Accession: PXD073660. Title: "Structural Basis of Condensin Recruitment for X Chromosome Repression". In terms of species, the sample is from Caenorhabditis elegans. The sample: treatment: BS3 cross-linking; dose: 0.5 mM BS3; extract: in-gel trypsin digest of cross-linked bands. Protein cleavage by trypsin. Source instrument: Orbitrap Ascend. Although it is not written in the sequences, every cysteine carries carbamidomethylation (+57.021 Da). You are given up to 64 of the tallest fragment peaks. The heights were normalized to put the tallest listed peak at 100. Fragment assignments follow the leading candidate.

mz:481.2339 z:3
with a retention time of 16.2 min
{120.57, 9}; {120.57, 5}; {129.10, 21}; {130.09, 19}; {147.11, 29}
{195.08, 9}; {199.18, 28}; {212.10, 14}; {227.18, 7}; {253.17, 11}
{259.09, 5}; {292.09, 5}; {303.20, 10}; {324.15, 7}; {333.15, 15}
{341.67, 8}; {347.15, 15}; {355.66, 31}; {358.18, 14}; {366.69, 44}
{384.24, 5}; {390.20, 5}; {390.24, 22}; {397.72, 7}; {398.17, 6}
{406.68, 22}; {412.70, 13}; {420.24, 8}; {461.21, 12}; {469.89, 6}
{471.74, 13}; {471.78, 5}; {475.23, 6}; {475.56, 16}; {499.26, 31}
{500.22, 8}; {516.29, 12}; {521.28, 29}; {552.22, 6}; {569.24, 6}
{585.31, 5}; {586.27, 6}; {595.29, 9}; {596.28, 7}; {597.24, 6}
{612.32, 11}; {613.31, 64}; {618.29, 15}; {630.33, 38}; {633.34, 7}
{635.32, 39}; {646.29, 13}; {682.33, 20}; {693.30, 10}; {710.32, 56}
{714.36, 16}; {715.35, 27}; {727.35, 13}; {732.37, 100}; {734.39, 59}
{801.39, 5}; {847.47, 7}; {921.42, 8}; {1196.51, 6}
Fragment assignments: 147.11 [y1 +K], 303.20 [y3 +GV], 390.24 [y4 +S], 521.28 [y5 +M], 635.32 [y6 +N], 732.37 [y7 +P], 366.69 [y7^2], 384.24 [b3 +IRN], 499.26 [b4 +D], 613.31 [b5 +N], 710.32 [b6 +N(-nh3)], 355.66 [b6^2], 921.42 [b8 +PN], 461.21 [b8^2], 1196.51 [b11 +MSG], 129.10 [y1-18], 130.09 [y1-17], 618.29 [y6-17], 714.36 [y7-18], 715.35 [y7-17], 358.18 [y7-17^2], 406.68 [y8-17^2], 253.17 [b2-17], 595.29 [b5-18], 596.28 [b5-17], 693.30 [b6-17], 347.15 [b6-17^2], 585.31 [a5], 682.33 [a6], 475.23 [prec-18^3], 475.56 [prec-17^3], 195.08 [N(-nh3)P internal], 212.10 [PN internal], 500.22 [RNDN internal], 586.27 [PNMSGV internal]
Proposed sequence: IRNDNN(-nh3)PNMSGVK (fairly high)
Elemental formula: C58H96N20O21S; Mass error: +1.3 ppm; Explained intensity: 69%; Bond coverage: 10 of 12; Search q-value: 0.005; Species: Caenorhabditis elegans; Neutral mass: 1440.680 Da; Order not fixed by the main ion series: I1-N3